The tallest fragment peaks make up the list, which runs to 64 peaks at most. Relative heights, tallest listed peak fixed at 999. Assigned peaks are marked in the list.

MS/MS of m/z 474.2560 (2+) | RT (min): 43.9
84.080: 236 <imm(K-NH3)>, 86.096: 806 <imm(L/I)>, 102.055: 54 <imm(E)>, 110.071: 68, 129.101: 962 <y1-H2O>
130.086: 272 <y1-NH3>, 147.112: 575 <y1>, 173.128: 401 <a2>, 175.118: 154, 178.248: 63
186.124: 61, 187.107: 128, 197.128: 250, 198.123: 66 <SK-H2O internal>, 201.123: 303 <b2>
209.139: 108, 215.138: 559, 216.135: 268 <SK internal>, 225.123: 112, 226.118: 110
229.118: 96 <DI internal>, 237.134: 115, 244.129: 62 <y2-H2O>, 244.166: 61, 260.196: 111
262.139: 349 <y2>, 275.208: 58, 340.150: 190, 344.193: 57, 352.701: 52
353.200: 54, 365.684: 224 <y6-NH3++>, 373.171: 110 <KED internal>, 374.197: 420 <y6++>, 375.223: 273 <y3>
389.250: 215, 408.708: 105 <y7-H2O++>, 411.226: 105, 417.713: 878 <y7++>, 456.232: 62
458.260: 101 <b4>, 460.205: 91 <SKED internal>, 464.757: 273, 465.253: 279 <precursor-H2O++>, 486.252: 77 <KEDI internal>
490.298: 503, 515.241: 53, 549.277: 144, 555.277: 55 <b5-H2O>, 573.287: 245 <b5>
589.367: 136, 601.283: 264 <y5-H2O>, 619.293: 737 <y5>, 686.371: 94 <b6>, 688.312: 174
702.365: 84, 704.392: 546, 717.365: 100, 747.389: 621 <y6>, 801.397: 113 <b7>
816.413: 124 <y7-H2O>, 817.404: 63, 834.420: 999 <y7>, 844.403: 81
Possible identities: {"LSKEDIDK": "98%"}
Monoisotopic mass: 946.4971 Da
Share of listed intensity explained: 68%
Bonds covered: 7 of 7
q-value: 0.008
Measured neutral mass: 946.497 Da
Residues the ladder does not order: none

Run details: The sample: organism: Saccharomyces cerevisiae. For digestion, trypsin was used. Frag. method: HCD.